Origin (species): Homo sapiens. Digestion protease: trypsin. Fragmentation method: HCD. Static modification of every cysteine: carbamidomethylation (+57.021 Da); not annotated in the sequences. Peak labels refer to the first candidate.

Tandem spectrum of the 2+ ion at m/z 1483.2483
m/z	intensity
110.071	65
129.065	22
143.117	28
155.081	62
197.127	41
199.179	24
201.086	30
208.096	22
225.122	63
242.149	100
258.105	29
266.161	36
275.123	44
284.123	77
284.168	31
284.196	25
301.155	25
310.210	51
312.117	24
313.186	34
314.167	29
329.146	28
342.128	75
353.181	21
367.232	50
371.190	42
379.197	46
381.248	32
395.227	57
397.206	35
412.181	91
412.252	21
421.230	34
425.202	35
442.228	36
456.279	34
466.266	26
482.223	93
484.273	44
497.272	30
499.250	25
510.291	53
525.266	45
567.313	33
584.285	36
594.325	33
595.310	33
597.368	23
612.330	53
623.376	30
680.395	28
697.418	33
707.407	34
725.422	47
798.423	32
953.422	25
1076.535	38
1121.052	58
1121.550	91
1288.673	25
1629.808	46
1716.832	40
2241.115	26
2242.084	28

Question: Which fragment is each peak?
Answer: 110.071 -> Imm-H | 225.122 -> b2-NH3 | 242.149 -> b2 | 266.161 -> y2-H2O | 284.123 -> PGE internal | 284.168 -> y2 | 284.196 -> LGI internal | 313.186 -> b3 | 329.146 -> QAE internal | 342.128 -> PED internal | 353.181 -> EQI-H2O internal | 371.190 -> EQI internal | 381.248 -> LGIP internal | 397.206 -> IPGE internal | 412.181 -> PGEQ internal | 421.230 -> y3 | 425.202 -> b4-NH3 | 442.228 -> b4 | 525.266 -> PGEQI internal | 584.285 -> y4 | 594.325 -> b6-H2O | 595.310 -> b6-NH3 | 612.330 -> b6 | 697.418 -> a7 | 707.407 -> b7-H2O | 725.422 -> b7 | 798.423 -> y6 | 1076.535 -> y8 | 1121.052 -> y19(2+) | 1121.550 -> y19(2+) M+1 | 1288.673 -> y10 | 1629.808 -> y13 | 1716.832 -> y14 | 2241.115 -> y19

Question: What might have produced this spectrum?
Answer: {"LQAELGIPGEQISPEDIVFMTIYHHK": "very strong, 98%"}

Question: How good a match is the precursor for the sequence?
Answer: From the calculated m/z, 1483.2600, an error of -7.9 ppm follows.

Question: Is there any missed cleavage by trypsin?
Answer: No site was missed.